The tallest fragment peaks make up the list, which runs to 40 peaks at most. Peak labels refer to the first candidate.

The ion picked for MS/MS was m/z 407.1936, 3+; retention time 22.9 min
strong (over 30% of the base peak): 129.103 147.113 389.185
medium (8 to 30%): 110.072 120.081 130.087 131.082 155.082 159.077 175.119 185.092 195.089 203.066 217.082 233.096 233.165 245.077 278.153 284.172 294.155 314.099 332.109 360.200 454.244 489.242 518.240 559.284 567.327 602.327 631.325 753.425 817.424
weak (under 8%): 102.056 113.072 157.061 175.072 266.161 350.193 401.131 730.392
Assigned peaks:
147.113: y1 +K
284.172: y2 +H
518.240: y4 +SM[Oxidation]
631.325: y5 +L
730.392: y6 +V
817.424: y7 +S
159.077: b2 +AS
129.103: y1-H2O
130.087: y1-NH3
266.161: y2-H2O
454.244: y4-CH4SO
567.327: y5-CH4SO
753.425: y7-CH4SO
131.082: a2
314.099: internal SDE-H2O
332.109: internal SDE
102.056: Imm-E
110.072: Imm-H
Peptide call: ASDESVLSM[Oxidation]HK
Confidence in the match: 0.99
Modified residues: oxidation on M9
Error: +3.2 ppm
Species: Homo sapiens
Measured neutral mass: 1218.559 Da
Order not shown by the fragments: A1-S2, D3-E4, S8-M9

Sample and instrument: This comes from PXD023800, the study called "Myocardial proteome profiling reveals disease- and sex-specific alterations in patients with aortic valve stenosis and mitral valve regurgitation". Sample: Homo sapiens. Left ventricular myocardial biopsies from patients with aortic valve stenosis, mitral valve regurgitation and healthy donor hearts were profiled by label-free proteomics to find disease- and sex-specific protein changes. Individual samples were measured on an Orbitrap Fusion, and a pooled reference peptide mix from all groups was measured on a Q Exactive HF-X. Recorded for this sample: run type: pooled QC; method: Q Exactive HF-X, label-free data-dependent acquisition, unfractionated. The peptides come from proteins digested with trypsin. The technique used to fragment the peptides was HCD.